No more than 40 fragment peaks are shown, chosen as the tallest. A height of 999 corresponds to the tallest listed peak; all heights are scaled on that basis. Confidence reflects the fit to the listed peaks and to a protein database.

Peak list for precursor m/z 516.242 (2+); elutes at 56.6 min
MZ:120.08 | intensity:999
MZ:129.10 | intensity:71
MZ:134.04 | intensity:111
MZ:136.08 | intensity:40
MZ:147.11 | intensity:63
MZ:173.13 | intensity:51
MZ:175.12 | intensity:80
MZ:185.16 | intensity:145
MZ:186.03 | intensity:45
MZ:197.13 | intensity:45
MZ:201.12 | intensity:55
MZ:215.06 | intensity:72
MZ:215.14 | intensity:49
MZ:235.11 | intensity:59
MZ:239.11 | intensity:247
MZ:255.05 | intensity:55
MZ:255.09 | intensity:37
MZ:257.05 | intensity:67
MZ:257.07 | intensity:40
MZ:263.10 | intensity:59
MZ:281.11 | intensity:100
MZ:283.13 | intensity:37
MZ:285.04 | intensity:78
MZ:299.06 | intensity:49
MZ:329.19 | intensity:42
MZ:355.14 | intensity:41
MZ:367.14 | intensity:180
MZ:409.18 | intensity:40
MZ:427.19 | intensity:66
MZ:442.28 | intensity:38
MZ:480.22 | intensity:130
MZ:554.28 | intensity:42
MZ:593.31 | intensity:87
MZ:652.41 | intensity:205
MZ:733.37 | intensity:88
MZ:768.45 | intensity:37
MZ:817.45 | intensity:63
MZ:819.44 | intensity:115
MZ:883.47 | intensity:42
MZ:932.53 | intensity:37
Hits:
1) DNHLLGTFD: 99%
Molecular formula: C45H66N12O16
Theoretical neutral mass: 1030.4720 Da
Share of listed intensity explained: 45%
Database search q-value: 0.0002
Protein match: Endoplasmic reticulum chaperone BiP (HSPA5, P11021)
Position in protein: 475-483
Precursor neutral mass: 1030.469 Da
Cleavage: one end was not made by the enzyme
Peak labels:
- 134.04: y1
- 281.11: y2
- 367.14: b3
- 480.22: b4
- 593.31: b5
- 263.10: y2-H2O
- 733.37: b7-H2O
- 120.08: Imm-F

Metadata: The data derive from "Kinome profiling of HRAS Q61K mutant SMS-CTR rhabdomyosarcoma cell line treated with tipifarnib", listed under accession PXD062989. The sample material stems from Homo sapiens. Experimental condition: strain: SMS-CTR; material: rhabdomyosarcoma cell line; genotype: HRAS Q61K mutant; extract: multiplexed kinase inhibitor bead enrichment. Digestion: trypsin. Run on Q Exactive HF, fragmented with HCD.